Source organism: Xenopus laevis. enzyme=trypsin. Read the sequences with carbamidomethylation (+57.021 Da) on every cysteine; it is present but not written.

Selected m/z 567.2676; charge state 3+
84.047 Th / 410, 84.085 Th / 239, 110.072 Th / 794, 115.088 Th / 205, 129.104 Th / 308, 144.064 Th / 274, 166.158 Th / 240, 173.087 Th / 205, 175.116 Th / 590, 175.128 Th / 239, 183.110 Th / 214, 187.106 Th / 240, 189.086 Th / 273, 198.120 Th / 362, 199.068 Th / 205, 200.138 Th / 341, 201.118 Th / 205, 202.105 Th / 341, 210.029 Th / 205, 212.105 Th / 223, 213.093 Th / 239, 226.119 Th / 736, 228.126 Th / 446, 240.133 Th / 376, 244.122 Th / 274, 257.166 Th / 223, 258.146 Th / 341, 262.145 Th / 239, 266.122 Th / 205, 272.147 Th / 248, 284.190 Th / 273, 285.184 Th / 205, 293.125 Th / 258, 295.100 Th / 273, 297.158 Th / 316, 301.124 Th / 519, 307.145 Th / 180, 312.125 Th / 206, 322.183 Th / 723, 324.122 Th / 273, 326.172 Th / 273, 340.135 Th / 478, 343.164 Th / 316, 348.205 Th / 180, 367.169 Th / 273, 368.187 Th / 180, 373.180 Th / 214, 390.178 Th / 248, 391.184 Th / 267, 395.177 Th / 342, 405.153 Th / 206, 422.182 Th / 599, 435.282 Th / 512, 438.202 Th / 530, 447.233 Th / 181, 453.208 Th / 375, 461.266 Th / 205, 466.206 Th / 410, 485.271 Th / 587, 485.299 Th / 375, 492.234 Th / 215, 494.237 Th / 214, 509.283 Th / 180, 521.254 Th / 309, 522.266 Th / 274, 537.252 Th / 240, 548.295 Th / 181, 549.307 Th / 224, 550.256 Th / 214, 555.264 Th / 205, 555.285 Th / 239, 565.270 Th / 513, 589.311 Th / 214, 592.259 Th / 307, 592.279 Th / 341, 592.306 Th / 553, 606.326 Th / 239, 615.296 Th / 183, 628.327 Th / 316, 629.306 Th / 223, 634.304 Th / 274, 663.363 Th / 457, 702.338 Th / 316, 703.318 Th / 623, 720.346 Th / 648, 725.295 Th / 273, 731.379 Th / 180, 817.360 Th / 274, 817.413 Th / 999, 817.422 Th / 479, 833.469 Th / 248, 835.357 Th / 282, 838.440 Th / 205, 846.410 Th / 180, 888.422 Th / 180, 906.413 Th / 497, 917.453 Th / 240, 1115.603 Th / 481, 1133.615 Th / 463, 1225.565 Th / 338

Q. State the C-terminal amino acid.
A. Arginine (R).

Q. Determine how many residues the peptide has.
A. A total of 16 residues.

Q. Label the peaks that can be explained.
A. 817.413 y7, 110.072 immonium H, 720.346 y6, 703.318 y6-NH3, 422.182 y3, 175.116 y1, 565.270 b6, 84.047 immonium E-H2O, 466.206 b5, 240.133 internal AVS-H2O, 395.177 b4, 258.146 internal AVS, 592.279 y5, 297.158 internal APQ, 702.338 y6-H2O, 521.254 y4, 189.086 b4-H2O 2+, 367.169 a4, 725.295 b7, 405.153 y3-NH3, 173.087 a2, 266.122 internal GHA, 888.422 y8, 368.187 internal APQA

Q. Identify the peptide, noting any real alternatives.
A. AEGHAVCSAPQAVSCR
Match probability: 90%
Alternative assignments: -

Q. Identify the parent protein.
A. Mucin-5B-like (LOC121393064, A0A1L8GD65), residues 179 to 194 (other genes whose proteins hold it: 2).

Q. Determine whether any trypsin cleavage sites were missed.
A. No missed cleavages.

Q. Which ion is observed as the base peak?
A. m/z 817.413 is identified as y7, representing the last 7 residues (PQAVSCR), charge 1+.

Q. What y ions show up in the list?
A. y1, y3, y4, y5, y6, y7 and y8.